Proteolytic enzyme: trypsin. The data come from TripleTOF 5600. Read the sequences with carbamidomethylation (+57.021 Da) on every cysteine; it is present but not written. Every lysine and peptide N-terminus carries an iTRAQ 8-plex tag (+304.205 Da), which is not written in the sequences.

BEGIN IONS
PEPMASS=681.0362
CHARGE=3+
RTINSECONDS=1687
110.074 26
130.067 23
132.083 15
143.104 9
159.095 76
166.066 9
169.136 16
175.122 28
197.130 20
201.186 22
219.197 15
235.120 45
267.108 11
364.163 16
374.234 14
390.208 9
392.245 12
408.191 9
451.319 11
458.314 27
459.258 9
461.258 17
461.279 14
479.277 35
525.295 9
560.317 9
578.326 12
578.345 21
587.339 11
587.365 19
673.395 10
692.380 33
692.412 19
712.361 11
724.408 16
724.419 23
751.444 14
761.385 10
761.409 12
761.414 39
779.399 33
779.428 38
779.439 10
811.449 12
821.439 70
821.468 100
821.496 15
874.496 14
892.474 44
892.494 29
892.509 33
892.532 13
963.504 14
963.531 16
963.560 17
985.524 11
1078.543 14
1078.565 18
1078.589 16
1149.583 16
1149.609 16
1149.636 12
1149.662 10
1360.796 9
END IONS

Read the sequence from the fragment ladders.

The precursor at m/z 681.0362 with charge 3+ has a neutral mass of 2040.087 Da.

y series | from C-terminus | start H2O + H+ (19.018):
y1 175.122: +156.104 = R
y? 458.314: +283.192 = an unread stretch
y? 724.408: +266.094 = a mass that would fit E + H
y? 821.468: +97.060 = P
y? 892.494: +71.026 = A
y? 1078.589: +186.095 = W
The whole peptide (MH+) lies 962.51 above the last y ion, matching an unread stretch

b ions read from the N-terminal end; the starting point is a proton (1.007):
b1 392.245: +391.238 = S with the terminal +304.21
b2 479.277: +87.032 = S
b3 578.345: +99.068 = V
b4 692.380: +114.035 = N
b5 779.428: +87.048 = S
b6 892.509: +113.081 = L/I
b7 963.531: +71.022 = A
b8 1149.609: +186.078 = W

Partial sequence: SSVNSLAWAP[266.094][283.192]R. Read L as L or I.

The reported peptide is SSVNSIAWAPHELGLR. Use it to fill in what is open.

- HE: calculated 266.102, observed 266.094
- LGL: calculated 283.190, observed 283.192
The whole peptide comes to 2040.106 Da, against 2040.087 measured.

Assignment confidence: 0.99
Peak assignments: immonium H = 110.07, immonium W = 159.10, y1 = 175.12, PH internal = 235.12, HE internal = 267.11, PHE internal = 364.16, b1 = 392.25, y4 = 458.31, b2-H2O = 461.26, b2 = 479.28, b3 = 578.35, b4 = 692.38, y6 = 724.41, b5-H2O = 761.41, b5 = 779.43, y7 = 821.47, b6-H2O = 874.50, y8 = 892.49, b6 = 892.51, b7 = 963.53, y9 = 1078.59, b8 = 1149.61